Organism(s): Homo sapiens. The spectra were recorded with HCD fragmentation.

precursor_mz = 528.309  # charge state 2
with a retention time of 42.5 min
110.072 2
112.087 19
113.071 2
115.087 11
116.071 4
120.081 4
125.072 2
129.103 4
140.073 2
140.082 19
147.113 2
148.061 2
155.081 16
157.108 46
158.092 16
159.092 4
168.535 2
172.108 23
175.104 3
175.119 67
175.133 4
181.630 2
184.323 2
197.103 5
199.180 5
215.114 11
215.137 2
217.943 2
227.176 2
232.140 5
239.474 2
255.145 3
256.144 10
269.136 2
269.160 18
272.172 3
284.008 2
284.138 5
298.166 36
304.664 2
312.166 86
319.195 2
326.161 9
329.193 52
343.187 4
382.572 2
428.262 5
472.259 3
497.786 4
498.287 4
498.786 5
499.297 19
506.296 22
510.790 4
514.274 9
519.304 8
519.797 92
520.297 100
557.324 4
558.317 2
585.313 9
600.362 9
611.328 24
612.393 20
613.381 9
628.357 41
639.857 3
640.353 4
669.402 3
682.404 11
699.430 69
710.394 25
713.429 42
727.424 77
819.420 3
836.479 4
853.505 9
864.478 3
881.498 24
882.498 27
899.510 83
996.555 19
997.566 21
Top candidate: RWTLAVPGR - near certain, 99%
Monoisotopic mass: 1054.6036 Da
Cleavages seen: 7 of 8
Taxon: Homo sapiens
Observed mass: 1054.603 Da
Ions assigned: y1 +R (175.119), y2 +G (232.140), y3 +P (329.193), y4 +V (428.262), y5 +A (499.297), y7 +TL (713.429), y8 +W (899.510), b2 +RW (343.187), b4 +TL (557.324), b5 +A (628.357), b6 +V (727.424), b8 +PG (881.498), y1-H2O (157.108), y1-NH3 (158.092), y2-NH3 (215.114), y3-NH3 (312.166), b2-NH3 (326.161), b5-NH3 (611.328), b6-NH3 (710.394), b8-NH3 (864.478), a5 (600.362), a6 (699.430), a8 (853.505), p-H2O 2+ (519.304), p-NH3 2+ (519.797), internal-PG (155.081), internal-TL (215.137), internal-WTLA (472.259), imm(R-NH3) (112.087), imm(W) (159.092), p-NH3 2+ M+1 (520.297), b8 M+1 (882.498)